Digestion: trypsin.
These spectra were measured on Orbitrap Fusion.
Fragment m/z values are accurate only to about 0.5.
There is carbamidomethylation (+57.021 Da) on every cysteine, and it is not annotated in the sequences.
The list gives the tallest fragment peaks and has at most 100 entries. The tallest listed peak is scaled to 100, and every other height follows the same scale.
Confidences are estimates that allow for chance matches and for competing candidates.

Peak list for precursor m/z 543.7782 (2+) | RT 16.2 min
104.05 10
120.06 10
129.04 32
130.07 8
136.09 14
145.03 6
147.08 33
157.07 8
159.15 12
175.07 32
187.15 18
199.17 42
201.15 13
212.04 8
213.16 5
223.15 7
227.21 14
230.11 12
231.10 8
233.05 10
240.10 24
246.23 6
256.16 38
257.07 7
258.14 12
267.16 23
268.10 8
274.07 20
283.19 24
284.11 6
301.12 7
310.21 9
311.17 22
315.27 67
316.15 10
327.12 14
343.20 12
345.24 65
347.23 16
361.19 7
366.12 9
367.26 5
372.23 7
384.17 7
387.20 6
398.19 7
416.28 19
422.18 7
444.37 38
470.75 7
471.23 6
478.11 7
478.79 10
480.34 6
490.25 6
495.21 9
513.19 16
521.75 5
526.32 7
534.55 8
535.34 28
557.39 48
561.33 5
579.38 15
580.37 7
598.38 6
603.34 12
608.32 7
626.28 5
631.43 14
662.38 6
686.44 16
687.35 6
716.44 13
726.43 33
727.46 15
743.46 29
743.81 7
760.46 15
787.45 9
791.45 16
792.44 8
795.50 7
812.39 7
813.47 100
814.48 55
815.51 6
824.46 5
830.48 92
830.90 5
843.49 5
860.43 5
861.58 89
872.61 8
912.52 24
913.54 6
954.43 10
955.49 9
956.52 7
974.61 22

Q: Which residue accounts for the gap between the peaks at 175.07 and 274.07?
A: The peaks are 99.00 apart, matching valine (V) with residue mass 99.07.

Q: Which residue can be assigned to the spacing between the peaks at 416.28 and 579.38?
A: The spacing comes out at 163.10. That corresponds to tyrosine (Y), residue mass 163.06.

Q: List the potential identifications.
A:
1. SSVSFYTPAK	0.99

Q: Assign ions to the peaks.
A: y3 (315.27), y4 (416.28), y5 (579.38), y6 (726.43), y7 (813.47), y8 (912.52), b2 (175.07), b3 (274.07), b4 (361.19), y1-H2O (129.04), y2-NH3 (201.15), y5-H2O (561.33), y7-H2O (795.50), b2-H2O (157.07), b3-H2O (256.16), b4-H2O (343.20), b5-H2O (490.25), a3 (246.23), a2 or y1 (147.08), imm F (120.06), imm Y (136.09), y5 iso1 (580.37), y6 iso1 (727.46), y7 iso1 (814.48), y8 iso1 (913.54)

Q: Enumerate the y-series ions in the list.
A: y3, y4, y5, y6, y7 and y8.

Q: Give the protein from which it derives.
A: Peptidase (Nmar_0333, A9A445), residues 856 to 865.